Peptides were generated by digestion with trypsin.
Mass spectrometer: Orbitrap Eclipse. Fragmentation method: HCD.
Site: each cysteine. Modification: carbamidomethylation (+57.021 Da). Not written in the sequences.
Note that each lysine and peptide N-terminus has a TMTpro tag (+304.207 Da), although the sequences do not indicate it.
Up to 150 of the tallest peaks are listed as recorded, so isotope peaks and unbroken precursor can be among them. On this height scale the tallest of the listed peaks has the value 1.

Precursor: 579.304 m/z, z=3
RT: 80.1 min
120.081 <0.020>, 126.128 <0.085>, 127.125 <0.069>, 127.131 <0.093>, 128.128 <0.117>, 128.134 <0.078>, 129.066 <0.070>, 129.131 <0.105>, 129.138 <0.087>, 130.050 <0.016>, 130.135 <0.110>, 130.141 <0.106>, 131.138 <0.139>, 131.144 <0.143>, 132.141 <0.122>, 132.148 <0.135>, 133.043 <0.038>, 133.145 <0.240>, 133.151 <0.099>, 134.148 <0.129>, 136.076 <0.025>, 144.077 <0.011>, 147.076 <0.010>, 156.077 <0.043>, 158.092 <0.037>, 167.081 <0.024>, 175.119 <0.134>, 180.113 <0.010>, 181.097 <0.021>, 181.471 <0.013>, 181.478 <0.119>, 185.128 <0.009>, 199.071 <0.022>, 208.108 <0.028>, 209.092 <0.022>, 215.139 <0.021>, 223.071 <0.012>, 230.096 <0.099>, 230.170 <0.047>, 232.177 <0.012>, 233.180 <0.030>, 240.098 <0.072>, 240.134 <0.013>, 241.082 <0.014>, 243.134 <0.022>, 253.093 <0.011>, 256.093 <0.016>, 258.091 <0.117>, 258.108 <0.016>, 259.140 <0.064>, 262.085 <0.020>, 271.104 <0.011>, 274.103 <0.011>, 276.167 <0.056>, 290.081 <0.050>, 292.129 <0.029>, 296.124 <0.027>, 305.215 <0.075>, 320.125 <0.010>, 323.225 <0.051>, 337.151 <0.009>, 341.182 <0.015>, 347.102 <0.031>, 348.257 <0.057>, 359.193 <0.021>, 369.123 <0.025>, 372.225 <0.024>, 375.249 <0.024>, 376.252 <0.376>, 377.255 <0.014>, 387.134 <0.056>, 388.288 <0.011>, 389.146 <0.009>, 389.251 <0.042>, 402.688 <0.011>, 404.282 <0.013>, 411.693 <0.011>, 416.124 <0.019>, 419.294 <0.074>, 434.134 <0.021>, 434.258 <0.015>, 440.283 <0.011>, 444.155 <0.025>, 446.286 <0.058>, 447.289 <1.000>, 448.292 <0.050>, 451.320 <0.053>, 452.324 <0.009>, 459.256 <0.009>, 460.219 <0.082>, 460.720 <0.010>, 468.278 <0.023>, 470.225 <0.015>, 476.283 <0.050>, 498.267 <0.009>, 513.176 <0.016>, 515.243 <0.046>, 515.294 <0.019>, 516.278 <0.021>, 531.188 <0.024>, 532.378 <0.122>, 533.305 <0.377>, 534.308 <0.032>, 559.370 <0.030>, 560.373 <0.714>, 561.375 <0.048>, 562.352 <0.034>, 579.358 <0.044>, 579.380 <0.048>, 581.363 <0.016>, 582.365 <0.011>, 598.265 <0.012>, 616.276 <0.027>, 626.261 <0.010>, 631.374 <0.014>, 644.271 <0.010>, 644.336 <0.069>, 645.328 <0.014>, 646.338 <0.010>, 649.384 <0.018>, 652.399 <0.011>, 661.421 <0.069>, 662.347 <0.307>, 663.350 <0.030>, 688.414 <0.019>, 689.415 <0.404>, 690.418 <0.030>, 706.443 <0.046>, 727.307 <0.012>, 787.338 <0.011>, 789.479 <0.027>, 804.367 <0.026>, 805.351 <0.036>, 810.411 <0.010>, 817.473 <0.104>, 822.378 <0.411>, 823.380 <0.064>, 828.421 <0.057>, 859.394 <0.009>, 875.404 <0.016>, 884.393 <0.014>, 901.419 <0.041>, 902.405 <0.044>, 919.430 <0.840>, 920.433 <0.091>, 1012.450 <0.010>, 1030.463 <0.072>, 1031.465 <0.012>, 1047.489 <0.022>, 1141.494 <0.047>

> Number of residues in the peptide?
Peptide length = 13 residues.

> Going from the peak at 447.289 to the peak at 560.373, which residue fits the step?
Delta = 113.084; match: leucine or isoleucine (L/I) (residue mass 113.084).

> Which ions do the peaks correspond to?
175.119 y(1), 276.167 y(2), 389.251 y(3), 476.283 y(4), 533.305 y(5), 662.347 y(6), 822.378 y(7), 411.693 y(7)^2+, 919.430 y(8), 460.219 y(8)^2+, 1047.489 y(9), 376.252 b(1), 447.289 b(2), 560.373 b(3), 689.415 b(4), 817.473 b(5), 158.092 y(1)-17, 259.140 y(2)-17, 372.225 y(3)-17, 459.256 y(4)-17, 515.294 y(5)-18, 516.278 y(5)-17, 644.336 y(6)-18, 804.367 y(7)-18, 805.351 y(7)-17, 402.688 y(7)-18^2+, 901.419 y(8)-18, 902.405 y(8)-17, 1030.463 y(9)-17, 515.243 y(9)-18^2+, 348.257 a(1), 419.294 a(2), 532.378 a(3), 661.421 a(4), 789.479 a(5), 185.128 AL internal, 215.139 LT internal, 230.096 PC-28 internal, 240.098 EQ-18 internal, 243.134 LE internal, 256.093 EGS-18 internal, 258.091 PC internal, 258.108 EQ internal, 262.085 CE-28 internal, 274.103 EGS internal, 290.081 CE internal, 347.102 CEG internal, 359.193 GSLT internal, 369.123 PCE-18 internal, 387.134 PCE internal, 434.134 CEGS internal, 444.155 PCEG internal, 531.188 PCEGS internal, 644.271 PCEGSL internal, 133.043 immonium C(cam), 305.215 intact tag, 126.128 tag reporter, 127.125 tag reporter, 127.131 tag reporter, 128.128 tag reporter, 128.134 tag reporter, 129.131 tag reporter, 129.138 tag reporter, 130.135 tag reporter, 130.141 tag reporter, 131.138 tag reporter, 131.144 tag reporter, 132.141 tag reporter, 132.148 tag reporter, 133.145 tag reporter, 133.151 tag reporter, 134.148 tag reporter, 377.255 b(1) M+1, 448.292 b(2) M+1, 460.720 y(8)^2+ M+1, 534.308 y(5) M+1, 561.375 b(3) M+1, 663.350 y(6) M+1, 690.418 b(4) M+1, 823.380 y(7) M+1, 920.433 y(8) M+1, 1031.465 y(9)-17 M+1

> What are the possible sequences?
AALEQPCEGSLTR
Match confidence: 99%

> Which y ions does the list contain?
y1, y2, y3, y4, y5, y6, y7, y8 and y9.

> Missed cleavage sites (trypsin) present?
No, none.

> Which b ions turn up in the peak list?
b1, b2, b3, b4 and b5.

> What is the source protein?
Complexin-2 (CPLX2, Q6PUV4, Homo sapiens), residues 84 to 96.